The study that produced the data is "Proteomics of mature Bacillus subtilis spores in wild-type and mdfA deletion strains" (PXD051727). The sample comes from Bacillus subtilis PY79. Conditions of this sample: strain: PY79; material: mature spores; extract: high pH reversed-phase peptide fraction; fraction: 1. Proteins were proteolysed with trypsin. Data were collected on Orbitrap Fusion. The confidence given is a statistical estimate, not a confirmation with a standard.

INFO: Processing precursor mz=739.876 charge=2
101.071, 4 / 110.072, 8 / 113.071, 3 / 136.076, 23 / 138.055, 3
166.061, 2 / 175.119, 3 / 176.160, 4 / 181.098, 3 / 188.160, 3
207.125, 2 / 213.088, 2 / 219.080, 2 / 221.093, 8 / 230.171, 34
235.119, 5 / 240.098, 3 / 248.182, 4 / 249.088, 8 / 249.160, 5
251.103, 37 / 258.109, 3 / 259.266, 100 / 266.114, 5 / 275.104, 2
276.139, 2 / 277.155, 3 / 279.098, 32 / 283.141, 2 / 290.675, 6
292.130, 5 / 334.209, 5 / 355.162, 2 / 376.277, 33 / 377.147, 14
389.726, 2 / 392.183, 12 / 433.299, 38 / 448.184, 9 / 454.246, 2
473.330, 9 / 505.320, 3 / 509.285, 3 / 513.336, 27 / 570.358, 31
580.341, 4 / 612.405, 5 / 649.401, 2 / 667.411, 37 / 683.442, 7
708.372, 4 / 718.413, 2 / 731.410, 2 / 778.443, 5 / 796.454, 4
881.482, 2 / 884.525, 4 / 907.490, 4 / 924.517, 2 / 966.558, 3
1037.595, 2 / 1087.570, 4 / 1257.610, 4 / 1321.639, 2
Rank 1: DYLYQEPHGK(tmt)
Est. probability: 0.99
PTMs: a TMT 6/10/11-plex tag on K10 | Monoisotopic mass: 1477.7404 Da | Explained intensity: 55% | Bond coverage: 8 of 9 | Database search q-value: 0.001 | Protein match: Spore coat protein G (cotG, P39801) | Species: Bacillus subtilis | Precursor neutral mass: 1477.737 Da
Peaks accounted for: y2 = 433.299 | y4 = 667.411 | a2 = 251.103 | whole tag = 230.171 | y1 = 376.277 | b2 = 279.098 | y3 = 570.358 | Y immonium = 136.076 | b3 = 392.183 | H immonium = 110.072 | internal YL-CO = 249.160 | internal YQ = 292.130 | internal PH = 235.119 | y5-H2O = 778.443 | Q immonium = 101.071 | y6-NH3 = 907.490 | y5 = 796.454 | y7 = 1087.570 | internal YL = 277.155 | internal QE-H2O = 240.098 | internal QE = 258.109 | y5-H2O++ = 389.726 | internal PH-CO = 207.125 | y4-H2O = 649.401 | y6-NH3++ = 454.246 | internal QEP = 355.162 | y6 = 924.517